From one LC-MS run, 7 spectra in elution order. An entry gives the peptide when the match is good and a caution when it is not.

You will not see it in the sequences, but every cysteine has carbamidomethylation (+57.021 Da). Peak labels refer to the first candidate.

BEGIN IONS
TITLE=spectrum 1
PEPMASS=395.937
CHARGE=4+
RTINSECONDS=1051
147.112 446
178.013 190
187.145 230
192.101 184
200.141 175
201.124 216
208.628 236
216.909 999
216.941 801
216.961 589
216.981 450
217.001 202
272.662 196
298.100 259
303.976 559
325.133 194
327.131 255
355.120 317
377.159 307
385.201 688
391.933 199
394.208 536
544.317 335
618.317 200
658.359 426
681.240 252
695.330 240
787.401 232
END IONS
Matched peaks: y1 +K = 147.112; y5 = 544.317; y5++ = 272.662; y6 +N = 658.359; y7 +E = 787.401; y7++ = 394.208; b3 +GCH = 355.120; b6 +PND = 681.240; y7-H2O++ = 385.201; int. PND = 327.131
Candidate: GCHPNDIENPRGSK
Certainty: probable, 90%
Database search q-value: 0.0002
Source protein: Integrin beta-1 (ITGB1, P53712)
Location: 74-87
Species: Bos taurus
Precursor neutral mass: 1579.719 Da

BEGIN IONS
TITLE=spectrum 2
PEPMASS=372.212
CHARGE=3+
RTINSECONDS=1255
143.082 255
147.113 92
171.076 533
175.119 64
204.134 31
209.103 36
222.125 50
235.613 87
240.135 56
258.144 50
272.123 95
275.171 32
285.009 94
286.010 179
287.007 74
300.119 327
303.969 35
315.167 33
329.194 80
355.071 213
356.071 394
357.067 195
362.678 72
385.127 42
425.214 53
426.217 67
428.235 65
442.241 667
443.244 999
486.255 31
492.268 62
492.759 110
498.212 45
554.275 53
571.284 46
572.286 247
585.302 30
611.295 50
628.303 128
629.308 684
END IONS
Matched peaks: y1 +K = 147.113; y2 +Q = 275.171; y2-NH3 = 258.144; y7-H2O++ = 428.235; y8-H2O++ = 492.268; y8-NH3++ = 492.759
Candidate: LQEALERQK
Certainty: uncertain, 50%
Precursor neutral mass: 1113.614 Da

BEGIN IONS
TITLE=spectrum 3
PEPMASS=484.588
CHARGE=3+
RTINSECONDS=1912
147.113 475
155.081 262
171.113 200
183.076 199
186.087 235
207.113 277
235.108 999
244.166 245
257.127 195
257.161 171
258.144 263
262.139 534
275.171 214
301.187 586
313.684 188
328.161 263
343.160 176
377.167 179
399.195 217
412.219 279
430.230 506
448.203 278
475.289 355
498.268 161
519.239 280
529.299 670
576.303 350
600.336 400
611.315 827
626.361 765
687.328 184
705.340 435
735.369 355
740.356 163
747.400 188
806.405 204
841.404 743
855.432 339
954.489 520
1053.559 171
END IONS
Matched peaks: y1 +K = 147.113; y5 = 611.315; y6 +E = 740.356; y7 +T = 841.404; y8 +I = 954.489; y9 +V = 1053.559; b3 +AGG = 186.087; b4 +A = 257.127; b5 +A = 328.161; b6 +A = 399.195; b7 +V = 498.268
Candidate: AGGAAAVITEPEHTK
Certainty: secure, 99%
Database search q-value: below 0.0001
Source protein: Protein RCC2 (RCC2, A6QL85)
Location: 76-90
Species: Bos taurus
Precursor neutral mass: 1450.742 Da

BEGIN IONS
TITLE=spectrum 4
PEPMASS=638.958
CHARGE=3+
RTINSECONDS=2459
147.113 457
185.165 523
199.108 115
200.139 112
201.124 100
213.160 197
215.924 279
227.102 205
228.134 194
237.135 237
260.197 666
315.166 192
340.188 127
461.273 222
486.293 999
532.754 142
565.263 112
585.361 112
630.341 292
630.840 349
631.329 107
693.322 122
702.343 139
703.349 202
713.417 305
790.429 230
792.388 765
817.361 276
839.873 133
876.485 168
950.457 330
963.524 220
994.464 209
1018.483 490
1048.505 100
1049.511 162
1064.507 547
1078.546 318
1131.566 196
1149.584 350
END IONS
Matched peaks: y8 = 817.361; y15++ = 839.873; b2 +VH = 237.135
Candidate: VHYTTPDFHPEGAGACR
Certainty: uncertain, 60%
Precursor neutral mass: 1913.852 Da

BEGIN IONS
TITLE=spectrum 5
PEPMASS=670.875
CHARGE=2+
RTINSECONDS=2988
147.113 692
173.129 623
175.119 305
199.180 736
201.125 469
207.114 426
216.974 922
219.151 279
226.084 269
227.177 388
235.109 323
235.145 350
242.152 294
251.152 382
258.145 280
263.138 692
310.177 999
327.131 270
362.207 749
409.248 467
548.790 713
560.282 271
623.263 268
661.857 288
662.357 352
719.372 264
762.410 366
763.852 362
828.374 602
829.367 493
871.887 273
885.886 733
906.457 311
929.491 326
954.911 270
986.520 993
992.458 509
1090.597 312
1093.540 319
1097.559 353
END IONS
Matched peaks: y1 +K = 147.113; y9 = 929.491; y10 +G = 986.520; b2 +LL = 227.177; y2-H2O = 258.145; y11-NH3 = 1097.559; y11-H2O++ = 548.790; a2 = 199.180; prec-H2O++ = 661.857; prec-NH3++ = 662.357
Candidate: LLQGTGVPEAVEK
Certainty: probable, 90%
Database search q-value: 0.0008
Source protein: N-lysine methyltransferase SETD6 (SETD6, E1BI64)
Location: 144-156
Species: Bos taurus
Precursor neutral mass: 1339.735 Da

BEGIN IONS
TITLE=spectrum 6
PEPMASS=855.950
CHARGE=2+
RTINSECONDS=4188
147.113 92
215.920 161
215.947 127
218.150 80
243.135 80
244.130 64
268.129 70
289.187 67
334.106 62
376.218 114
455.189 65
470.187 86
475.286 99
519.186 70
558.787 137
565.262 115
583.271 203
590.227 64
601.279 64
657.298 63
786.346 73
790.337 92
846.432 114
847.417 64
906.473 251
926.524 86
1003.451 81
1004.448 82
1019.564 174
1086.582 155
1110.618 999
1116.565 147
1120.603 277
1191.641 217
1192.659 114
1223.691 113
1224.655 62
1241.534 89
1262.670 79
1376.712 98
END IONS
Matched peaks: y1 +K = 147.113; y8 = 926.524; y10 +PS = 1110.618; y11 +L = 1223.691; b6 = 601.279; b5-H2O = 470.187; b6-H2O = 583.271
Candidate: DSPTSLPSPVEVNLQK
Certainty: probable, 90%
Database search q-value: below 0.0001
Source protein: Leucine-rich PPR motif-containing protein, mitochondrial (LRPPRC, A0AAA9SR44)
Location: 1032-1047
Species: Bos taurus
Precursor neutral mass: 1709.885 Da

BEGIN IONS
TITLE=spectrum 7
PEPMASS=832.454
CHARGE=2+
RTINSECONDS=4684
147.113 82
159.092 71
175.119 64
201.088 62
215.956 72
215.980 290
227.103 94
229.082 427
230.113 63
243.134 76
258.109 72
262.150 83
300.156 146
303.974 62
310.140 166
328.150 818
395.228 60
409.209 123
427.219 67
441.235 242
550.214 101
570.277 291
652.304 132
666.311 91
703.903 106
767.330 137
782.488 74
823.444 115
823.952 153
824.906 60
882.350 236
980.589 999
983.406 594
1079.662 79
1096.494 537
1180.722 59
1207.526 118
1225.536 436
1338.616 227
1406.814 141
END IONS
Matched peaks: y1 +R = 175.119; y7 = 782.488; y9 +PT = 980.589; y10 +V = 1079.662; y13 +PET = 1406.814; y13++ = 703.903; b2 +QE = 258.109; b6-H2O = 666.311; a2 = 230.113; prec-H2O++ = 823.444; int. PET-H2O = 310.140; int. PET = 328.150; int. VPTP = 395.228; int. PETV = 427.219; prec-H2O++ isotope = 823.952
Candidate: QEPETVPTPALLNVR
Certainty: probable, 90%
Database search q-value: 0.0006
Source protein: Protein strawberry notch homolog 1 (SBNO1, E1BMP8)
Location: 65-79
Species: Bos taurus
Precursor neutral mass: 1662.893 Da

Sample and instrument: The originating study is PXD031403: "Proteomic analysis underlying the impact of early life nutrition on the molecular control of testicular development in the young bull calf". The sample was obtained from Bos taurus. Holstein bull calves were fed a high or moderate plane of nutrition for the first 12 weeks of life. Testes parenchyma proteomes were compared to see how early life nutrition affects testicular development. Conditions of this sample: material: testes parenchyma. Digest: trypsin. For these measurements the instrument was Q Exactive and fragmentation was done by HCD.